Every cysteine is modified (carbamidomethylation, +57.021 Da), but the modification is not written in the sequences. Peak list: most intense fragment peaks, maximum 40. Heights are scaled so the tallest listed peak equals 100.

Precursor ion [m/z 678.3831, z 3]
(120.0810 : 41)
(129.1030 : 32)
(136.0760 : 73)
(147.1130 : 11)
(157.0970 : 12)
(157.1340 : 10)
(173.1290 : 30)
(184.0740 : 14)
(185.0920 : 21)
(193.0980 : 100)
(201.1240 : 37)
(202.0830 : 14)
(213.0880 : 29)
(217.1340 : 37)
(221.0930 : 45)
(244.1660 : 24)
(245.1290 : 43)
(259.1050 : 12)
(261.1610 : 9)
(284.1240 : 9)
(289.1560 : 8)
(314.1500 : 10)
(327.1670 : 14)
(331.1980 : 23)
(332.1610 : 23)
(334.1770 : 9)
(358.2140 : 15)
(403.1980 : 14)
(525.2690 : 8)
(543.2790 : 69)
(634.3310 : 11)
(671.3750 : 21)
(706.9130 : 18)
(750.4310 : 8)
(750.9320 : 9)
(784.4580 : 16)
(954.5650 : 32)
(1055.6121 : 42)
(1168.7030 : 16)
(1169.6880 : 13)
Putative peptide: GYISLSPFLTGLLKPDSPK
Est. probability: 0.99
Close rivals: none found
Modified residues: none; Molecular formula: C96H153N21O27; Theoretical neutral mass: 2032.1245 Da; Bond coverage: 13 of 18; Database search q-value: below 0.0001; Protein: Mannosyl-oligosaccharide glucosidase (gh63-1, V5IM04); Position in protein: 673-691; Measured neutral mass: 2032.127 Da; Residues the ladder does not order: G1-Y2, S4-L5, P7-F8, G11-L12, P15-D16
Interpreted peaks:
193.10	a2
136.08	imm(Y)
543.28	y5
221.09	b2
245.13	int PF
1055.61	y10
120.08	imm(F)
201.12	int IS
217.13	int PF-CO
954.57	y9
129.10	y1-H2O
173.13	int IS-CO
213.09	int PD
244.17	y2
332.16	int SPF
331.20	y3
671.38	y6
185.09	int SP
706.91	y13++
784.46	y7
1168.70	y11
358.21	int PFL
403.20	b4-H2O
157.10	y3-H2O++
147.11	y1
314.15	int SPF-H2O
334.18	b3
261.16	int FL
750.93	y14++ isotope
750.43	y14++
525.27	y5-H2O

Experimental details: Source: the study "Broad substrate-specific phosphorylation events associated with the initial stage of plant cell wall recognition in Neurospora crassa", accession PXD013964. The analysed material came from Neurospora crassa. The sample: strain: FGSC 2489; genotype: wild type; medium: Vogel's salts, pre-grown on 2% sucrose; treatment: cellobiose; dose: 0.5%; time: 2 minute. Peptides were produced with trypsin as the protease. Instrument | Q Exactive.